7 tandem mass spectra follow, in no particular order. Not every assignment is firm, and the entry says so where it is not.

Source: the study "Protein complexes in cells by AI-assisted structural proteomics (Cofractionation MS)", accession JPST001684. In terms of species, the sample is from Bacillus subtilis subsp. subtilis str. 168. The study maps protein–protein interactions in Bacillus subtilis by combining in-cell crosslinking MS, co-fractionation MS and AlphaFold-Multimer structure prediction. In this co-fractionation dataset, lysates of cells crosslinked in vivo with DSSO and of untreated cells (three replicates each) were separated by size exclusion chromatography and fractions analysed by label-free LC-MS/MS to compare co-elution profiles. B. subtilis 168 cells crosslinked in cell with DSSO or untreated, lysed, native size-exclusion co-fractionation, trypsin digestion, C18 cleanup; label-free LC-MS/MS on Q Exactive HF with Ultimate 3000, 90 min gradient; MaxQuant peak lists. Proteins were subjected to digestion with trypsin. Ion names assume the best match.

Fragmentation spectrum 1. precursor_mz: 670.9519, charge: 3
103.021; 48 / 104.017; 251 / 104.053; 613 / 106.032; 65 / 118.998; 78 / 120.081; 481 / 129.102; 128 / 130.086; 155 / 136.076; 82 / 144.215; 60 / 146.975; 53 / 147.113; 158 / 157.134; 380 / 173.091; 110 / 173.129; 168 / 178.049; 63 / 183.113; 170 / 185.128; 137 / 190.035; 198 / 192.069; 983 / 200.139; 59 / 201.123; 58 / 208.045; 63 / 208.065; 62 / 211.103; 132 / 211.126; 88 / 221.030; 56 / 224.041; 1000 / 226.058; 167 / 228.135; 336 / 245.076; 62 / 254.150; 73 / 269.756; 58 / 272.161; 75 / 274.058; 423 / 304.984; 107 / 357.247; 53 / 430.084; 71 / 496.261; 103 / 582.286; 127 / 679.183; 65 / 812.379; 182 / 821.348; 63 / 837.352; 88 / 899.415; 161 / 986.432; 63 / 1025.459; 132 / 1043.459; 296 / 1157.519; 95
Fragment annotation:
- 147.11: y1 +K
- 582.29: y5
- 812.38: y7 +TE
- 899.42: y8 +S
- 986.43: y9 +S
- 1043.46: y10 +G
- 228.14: b2 +LN
- 821.35: b7
- 129.10: y1-H2O
- 130.09: y1-NH3
- 1025.46: y10-H2O
- 200.14: a2
- 104.05: imm. M
- 120.08: imm. F
- 136.08: imm. Y
Top candidate: LNMDEFAM[Oxidation]GSSTENSAYK
Match confidence: tentative
Lower-ranked matches: LNM[Oxidation]DEFAMGSSTENSAYK (doubtful)
Too few site-determining ions to place the modification firmly.
From protein: Glutamyl-tRNA(Gln) amidotransferase subunit A (gatA, O06491)

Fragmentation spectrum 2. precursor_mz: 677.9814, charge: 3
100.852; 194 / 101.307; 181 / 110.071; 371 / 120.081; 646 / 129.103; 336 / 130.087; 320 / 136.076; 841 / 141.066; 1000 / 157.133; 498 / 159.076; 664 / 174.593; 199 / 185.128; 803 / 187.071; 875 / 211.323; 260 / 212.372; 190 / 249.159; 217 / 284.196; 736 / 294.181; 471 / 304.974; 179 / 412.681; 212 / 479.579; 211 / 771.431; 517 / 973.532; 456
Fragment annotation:
- 294.18: y2 +FK
- 187.07: b2 +AD
- 129.10: y1-H2O
- 130.09: y1-NH3
- 159.08: a2
- 110.07: imm. H
- 120.08: imm. F
- 136.08: imm. Y
Top candidate: ADSFQLHTSSSYDGEIFK
Match confidence: tentative

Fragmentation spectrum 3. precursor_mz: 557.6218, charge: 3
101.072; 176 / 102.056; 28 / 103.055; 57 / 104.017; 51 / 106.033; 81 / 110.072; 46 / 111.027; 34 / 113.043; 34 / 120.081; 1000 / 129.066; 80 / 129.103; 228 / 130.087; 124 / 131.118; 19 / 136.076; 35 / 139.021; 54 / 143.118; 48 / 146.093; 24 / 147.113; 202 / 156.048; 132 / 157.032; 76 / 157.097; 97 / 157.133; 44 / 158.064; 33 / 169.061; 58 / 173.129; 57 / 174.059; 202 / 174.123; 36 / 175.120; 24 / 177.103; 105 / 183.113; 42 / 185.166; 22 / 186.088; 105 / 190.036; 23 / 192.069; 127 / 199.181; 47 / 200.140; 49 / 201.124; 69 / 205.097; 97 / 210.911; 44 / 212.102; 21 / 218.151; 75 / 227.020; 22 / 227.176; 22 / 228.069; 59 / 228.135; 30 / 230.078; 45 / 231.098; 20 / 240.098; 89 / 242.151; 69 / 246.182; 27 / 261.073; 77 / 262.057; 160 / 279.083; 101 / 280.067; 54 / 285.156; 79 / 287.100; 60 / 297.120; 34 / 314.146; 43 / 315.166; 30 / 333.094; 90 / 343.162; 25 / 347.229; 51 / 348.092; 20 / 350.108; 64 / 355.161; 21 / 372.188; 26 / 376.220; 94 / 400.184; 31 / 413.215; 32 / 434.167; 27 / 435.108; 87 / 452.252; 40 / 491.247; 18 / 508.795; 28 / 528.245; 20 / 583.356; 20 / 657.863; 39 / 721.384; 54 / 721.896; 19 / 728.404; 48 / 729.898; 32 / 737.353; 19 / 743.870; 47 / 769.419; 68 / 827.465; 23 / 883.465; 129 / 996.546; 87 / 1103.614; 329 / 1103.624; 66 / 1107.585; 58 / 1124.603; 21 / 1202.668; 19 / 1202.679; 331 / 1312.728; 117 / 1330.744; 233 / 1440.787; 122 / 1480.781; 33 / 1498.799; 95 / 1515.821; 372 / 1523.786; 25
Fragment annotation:
- 147.11: y1 +K
- 246.18: y2 +V
- 347.23: y3 +T
- 583.36: y5 +HV
- 769.42: y7 +GE
- 883.47: y8 +N
- 996.55: y9 +I
- 1124.60: y10 +Q
- 1523.79: y15
- 205.10: b2 +FG
- 434.17: b5 +GGD
- 129.10: y1-H2O
- 130.09: y1-NH3
- 1107.59: y10-NH3
- 177.10: a2
- 230.08: int. GGD
- 285.16: int. ING
- 287.10: int. GGGD
- 343.16: int. GGDL
- 413.22: int. QING
- 101.07: imm. Q
- 102.06: imm. E
- 110.07: imm. H
- 120.08: imm. F
Top candidate: FGGGDLQINGEHVTVK
Match confidence: confident
Calculated mass: 1669.8424 Da; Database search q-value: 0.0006

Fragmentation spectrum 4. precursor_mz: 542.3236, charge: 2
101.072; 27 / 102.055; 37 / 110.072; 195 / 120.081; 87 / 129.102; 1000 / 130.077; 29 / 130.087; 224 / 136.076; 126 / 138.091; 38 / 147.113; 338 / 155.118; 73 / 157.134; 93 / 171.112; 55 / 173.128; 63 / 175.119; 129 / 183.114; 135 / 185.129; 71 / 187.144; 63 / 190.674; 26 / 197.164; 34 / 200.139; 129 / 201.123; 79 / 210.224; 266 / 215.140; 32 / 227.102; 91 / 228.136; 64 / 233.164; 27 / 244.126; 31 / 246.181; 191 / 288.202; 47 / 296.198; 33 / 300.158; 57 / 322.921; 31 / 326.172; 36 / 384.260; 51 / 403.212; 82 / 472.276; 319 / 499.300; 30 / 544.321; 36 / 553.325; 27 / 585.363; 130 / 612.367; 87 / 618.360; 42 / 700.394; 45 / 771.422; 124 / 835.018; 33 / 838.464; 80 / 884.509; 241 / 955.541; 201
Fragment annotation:
- 147.11: y1 +K
- 246.18: y2 +V
- 472.28: y4 +PE
- 585.36: y5 +L
- 700.39: y6 +D
- 771.42: y7 +A
- 884.51: y8 +L
- 955.54: y9 +A
- 200.14: b2 +KA
- 384.26: b4 +LA
- 612.37: b6 +DL
- 838.46: b8 +PE
- 129.10: y1-H2O
- 130.09: y1-NH3
- 183.11: b2-NH3
- 296.20: b3-NH3
- 157.13: int. AL-CO
- 185.13: int. AL
- 227.10: int. PE
- 326.17: int. DLP
- 102.06: imm. E
Top candidate: KALADLPEVK
Match confidence: confident
Calculated mass: 1082.6336 Da; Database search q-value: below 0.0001; From protein: Fe-S protein maturation auxiliary factor YitW (yitW, P70949)

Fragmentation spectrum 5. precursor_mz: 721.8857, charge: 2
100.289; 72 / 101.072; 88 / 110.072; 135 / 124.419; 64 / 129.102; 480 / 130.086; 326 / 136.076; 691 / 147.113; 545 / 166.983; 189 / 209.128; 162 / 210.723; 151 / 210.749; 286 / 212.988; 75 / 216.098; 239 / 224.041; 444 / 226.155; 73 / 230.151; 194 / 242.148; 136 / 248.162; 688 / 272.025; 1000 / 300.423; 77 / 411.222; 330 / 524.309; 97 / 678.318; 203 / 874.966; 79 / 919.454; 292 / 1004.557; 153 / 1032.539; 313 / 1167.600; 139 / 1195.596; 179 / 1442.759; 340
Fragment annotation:
- 147.11: y1 +K
- 248.16: y2 +T
- 411.22: y3 +Y
- 524.31: y4 +L
- 678.32: b5
- 919.45: b7 +IQ
- 1032.54: b8 +L
- 1195.60: b9 +Y
- 129.10: y1-H2O
- 130.09: y1-NH3
- 230.15: y2-H2O
- 1442.76: prec
- 242.15: int. QI
- 101.07: imm. Q
- 136.08: imm. Y
Top candidate: RYETQIQLYTK
Match confidence: confident
Calculated mass: 1441.7565 Da; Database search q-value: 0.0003; From protein: ATP-dependent helicase/nuclease subunit A (addA, P23478)

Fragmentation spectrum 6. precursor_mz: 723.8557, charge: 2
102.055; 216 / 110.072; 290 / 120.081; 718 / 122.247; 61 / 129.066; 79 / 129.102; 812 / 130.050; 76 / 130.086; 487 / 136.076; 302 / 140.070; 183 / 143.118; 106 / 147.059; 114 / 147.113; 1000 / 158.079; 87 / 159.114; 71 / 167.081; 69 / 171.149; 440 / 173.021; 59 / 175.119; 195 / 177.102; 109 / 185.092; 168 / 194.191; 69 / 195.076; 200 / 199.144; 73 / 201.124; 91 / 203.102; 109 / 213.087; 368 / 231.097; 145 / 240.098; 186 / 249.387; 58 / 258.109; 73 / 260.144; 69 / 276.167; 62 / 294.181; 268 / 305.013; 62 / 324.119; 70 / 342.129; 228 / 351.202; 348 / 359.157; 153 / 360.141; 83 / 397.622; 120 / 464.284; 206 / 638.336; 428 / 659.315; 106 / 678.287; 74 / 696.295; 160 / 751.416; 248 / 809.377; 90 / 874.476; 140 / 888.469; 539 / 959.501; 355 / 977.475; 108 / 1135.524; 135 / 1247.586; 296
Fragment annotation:
- 147.11: y1 +K
- 294.18: y2 +F
- 351.20: y3 +G
- 464.28: y4 +L
- 638.34: y5 +C[+71.0371]
- 751.42: y6 +L
- 888.47: y7 +H
- 959.50: y8 +A
- 231.10: b2 +ET
- 360.14: b3 +E
- 696.30: b6 +QAH
- 809.38: b7 +L
- 129.10: y1-H2O
- 130.09: y1-NH3
- 213.09: b2-H2O
- 342.13: b3-H2O
- 678.29: b6-H2O
- 1135.52: b10-H2O
- 102.06: a1
- 203.10: a2
- 240.10: int. EQ-H2O
- 258.11: int. EQ
- 359.16: int. TEQ
- 110.07: imm. H
- 120.08: imm. F
Top candidate: ETEQAHLC[+71.0371]LGFK
Match confidence: fairly confident
From protein: Uncharacterized zinc protease YmxG (ymxG, Q04805)

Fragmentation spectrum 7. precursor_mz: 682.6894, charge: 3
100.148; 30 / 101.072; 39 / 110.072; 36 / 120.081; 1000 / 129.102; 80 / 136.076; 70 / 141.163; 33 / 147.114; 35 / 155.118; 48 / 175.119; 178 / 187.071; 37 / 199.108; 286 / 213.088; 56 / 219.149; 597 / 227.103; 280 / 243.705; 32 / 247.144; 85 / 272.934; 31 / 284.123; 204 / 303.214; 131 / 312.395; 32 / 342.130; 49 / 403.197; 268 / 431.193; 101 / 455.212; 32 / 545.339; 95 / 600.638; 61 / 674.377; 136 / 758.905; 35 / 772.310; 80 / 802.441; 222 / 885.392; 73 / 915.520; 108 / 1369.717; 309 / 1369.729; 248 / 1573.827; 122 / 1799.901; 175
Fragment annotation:
- 175.12: y1 +R
- 303.21: y2 +K
- 545.34: y4 +LE
- 674.38: y5 +E
- 802.44: y6 +Q
- 915.52: y7 +L
- 1369.73: y11
- 758.91: y12(2+) +F
- 1573.83: y13 +G
- 1799.90: y15 +PE
- 247.14: b2 +VF
- 219.15: a2
- 187.07: int. EG
- 199.11: int. PE-CO
- 213.09: int. PD
- 227.10: int. PE
- 284.12: int. PEG
- 342.13: int. PDE
- 431.19: int. FPEG
- 455.21: int. PDEL
- 101.07: imm. Q
- 120.08: imm. F
Top candidate: VFPEGFPDELLQELEKR
Match confidence: confident
Calculated mass: 2045.0470 Da; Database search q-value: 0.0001; From protein: Phosphopentomutase (drm, P46353)